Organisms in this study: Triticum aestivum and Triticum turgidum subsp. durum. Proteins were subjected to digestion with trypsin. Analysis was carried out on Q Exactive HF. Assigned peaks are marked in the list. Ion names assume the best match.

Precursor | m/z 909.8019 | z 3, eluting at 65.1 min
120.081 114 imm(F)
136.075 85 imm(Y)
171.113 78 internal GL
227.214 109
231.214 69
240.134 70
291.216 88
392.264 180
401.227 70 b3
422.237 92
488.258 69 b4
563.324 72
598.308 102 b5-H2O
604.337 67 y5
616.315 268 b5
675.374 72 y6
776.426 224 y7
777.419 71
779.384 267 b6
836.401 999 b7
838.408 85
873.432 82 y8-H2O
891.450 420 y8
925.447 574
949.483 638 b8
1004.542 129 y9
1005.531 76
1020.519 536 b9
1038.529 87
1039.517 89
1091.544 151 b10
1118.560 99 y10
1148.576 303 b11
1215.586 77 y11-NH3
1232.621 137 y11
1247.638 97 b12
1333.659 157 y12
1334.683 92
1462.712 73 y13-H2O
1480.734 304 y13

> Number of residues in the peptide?
Length: 25 residues.

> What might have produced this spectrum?
1. (+144.10)-ANASQYGLAAGVFTNNLDTANTLTR (prob. 0.99)

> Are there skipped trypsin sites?
No, none.

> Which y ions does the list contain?
y5, y6, y7, y8, y9, y10, y11, y12 and y13.